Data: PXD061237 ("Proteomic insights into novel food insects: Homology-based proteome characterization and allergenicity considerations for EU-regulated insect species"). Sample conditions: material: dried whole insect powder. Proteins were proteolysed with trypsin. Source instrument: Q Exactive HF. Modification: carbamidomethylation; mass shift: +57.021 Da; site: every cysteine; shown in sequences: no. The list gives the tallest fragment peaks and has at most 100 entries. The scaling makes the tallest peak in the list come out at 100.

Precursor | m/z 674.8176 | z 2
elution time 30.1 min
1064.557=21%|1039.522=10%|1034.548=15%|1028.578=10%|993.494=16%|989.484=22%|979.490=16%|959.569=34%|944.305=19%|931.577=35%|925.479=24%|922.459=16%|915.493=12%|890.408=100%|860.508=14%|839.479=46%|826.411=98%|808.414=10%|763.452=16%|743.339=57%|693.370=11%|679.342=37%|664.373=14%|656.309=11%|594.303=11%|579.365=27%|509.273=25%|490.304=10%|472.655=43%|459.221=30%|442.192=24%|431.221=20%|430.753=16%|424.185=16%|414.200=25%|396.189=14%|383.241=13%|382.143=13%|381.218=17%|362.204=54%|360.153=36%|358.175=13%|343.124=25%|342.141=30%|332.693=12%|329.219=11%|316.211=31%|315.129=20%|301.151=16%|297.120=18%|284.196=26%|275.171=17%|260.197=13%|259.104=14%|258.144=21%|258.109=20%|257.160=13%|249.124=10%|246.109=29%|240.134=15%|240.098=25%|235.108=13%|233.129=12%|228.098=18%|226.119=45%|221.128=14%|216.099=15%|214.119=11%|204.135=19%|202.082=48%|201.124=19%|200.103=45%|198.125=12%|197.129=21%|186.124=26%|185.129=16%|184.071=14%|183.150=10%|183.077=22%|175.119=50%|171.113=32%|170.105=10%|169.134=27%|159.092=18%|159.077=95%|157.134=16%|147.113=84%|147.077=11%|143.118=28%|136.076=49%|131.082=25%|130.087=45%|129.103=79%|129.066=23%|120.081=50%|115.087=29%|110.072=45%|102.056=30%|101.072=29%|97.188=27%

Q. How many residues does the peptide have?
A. It contains 12 residues.

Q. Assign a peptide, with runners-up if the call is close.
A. TGSNVFSM(ox)FSQK
Probability correct: 99%

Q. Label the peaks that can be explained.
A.
| m/z | ion |
|---|---|
| 101.072 | imm. Q |
| 120.081 | imm. F |
| 129.103 | y1-H2O |
| 130.087 | y1-NH3 |
| 131.082 | a2 |
| 147.113 | y1 |
| 159.077 | b2 |
| 228.098 | b3-H2O |
| 246.109 | b3 |
| 257.160 | y2-H2O |
| 258.144 | y2-NH3 |
| 259.104 | GSN internal |
| 275.171 | y2 |
| 301.151 | SNV internal |
| 342.141 | b4-H2O |
| 343.124 | b4-NH3 |
| 358.175 | GSNV internal |
| 360.153 | b4 |
| 362.204 | y3 |
| 382.143 | FSM(ox) internal |
| 442.192 | b5-NH3 |
| 459.221 | b5 |
| 509.273 | y4 |
| 656.309 | y5 |
| 679.342 | y6-CH4SO |
| 743.339 | y6 |
| 826.411 | y7-CH4SO |
| 890.408 | y7 |
| 925.479 | y8-CH4SO |
| 989.484 | y8 |
| 1039.522 | y9-CH4SO |

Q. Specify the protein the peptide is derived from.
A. Myosin regulatory light chain (A0A9E7YWL6, Locusta migratoria), residues 48 to 59.

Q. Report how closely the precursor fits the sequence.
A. The expected m/z is 674.8137, making the error +5.7 ppm.

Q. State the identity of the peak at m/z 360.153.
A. The ion b4 gives the peak at m/z 360.153; it corresponds to the first 4 residues (TGSN), charge 1+.